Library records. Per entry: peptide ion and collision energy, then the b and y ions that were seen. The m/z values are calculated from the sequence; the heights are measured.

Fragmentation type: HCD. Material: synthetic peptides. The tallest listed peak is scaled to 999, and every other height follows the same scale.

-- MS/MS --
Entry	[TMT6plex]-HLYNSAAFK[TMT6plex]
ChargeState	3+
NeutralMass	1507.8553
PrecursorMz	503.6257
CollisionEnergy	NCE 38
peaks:
#1 184.118;30 = b1++
#2 240.660;80 = b2++
#3 262.176;60 = y2++
#4 322.192;170 = b3++
#5 333.213;90 = y4++
#6 367.229;869 = b1+
#7 376.276;999 = y1+
#8 376.729;10 = y5++
#9 379.213;509 = b4++
#10 422.729;270 = b5++
#11 458.248;10 = b6++
#12 480.313;939 = b2+
#13 523.344;949 = y2+
#14 594.381;849 = y3+
#15 643.377;330 = b3+
#16 665.418;220 = y4+
#17 752.450;90 = y5+
#18 757.419;140 = b4+
#19 844.451;50 = b5+
#20 866.493;50 = y6+
#21 915.489;30 = b6+
#22 986.526;20 = b7+

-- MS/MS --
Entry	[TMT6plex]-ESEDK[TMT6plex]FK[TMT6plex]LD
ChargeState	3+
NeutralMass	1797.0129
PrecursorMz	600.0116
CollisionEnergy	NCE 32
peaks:
#1 359.213;130 = b1+
#2 446.245;30 = b2+
#3 524.290;120 = b5++
#4 554.860;999 = y5++
#5 575.287;90 = b3+
#6 597.824;50 = b6++
#7 604.387;60 = y3+
#8 612.374;140 = y6++
#9 676.895;40 = y7++
#10 690.314;539 = b4+
#11 720.411;300 = y8++
#12 751.455;60 = y4+

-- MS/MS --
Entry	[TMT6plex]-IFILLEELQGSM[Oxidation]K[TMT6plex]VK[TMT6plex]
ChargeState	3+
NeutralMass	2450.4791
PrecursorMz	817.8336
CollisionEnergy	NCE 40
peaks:
#1 343.254;859 = b1+
#2 376.276;460 = y1+
#3 416.805;100 = y3++
#4 475.344;220 = y2+
#5 490.323;949 = b2+
#6 533.838;10 = y5++
#7 562.349;40 = y6++
#8 603.407;929 = b3+
#9 626.378;20 = y7++
#10 682.920;20 = y8++
#11 716.491;999 = b4+
#12 747.442;20 = y9++
#13 811.963;10 = y10++
#14 829.575;480 = b5+
#15 832.602;120 = y3+
#16 868.505;20 = y11++
#17 925.047;20 = y12++
#18 958.617;480 = b6+
#19 1038.613;10 = b14++
#20 1066.669;10 = y5+
#21 1087.660;480 = b7+
#22 1123.691;50 = y6+
#23 1200.744;170 = b8+
#24 1251.750;20 = y7+
#25 1328.803;60 = b9+
#26 1364.834;10 = y8+
#27 1385.824;50 = b10+
#28 1472.856;20 = b11+

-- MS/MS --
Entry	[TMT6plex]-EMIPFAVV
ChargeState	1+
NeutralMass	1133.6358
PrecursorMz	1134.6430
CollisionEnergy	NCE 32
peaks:
#1 359.213;230 = b1+
#2 490.253;959 = b2+
#3 532.313;60 = y5+
#4 603.337;999 = b3+
#5 645.397;10 = y6+
#6 700.390;50 = b4+
#7 847.459;140 = b5+
#8 918.496;170 = b6+
#9 1017.564;80 = b7+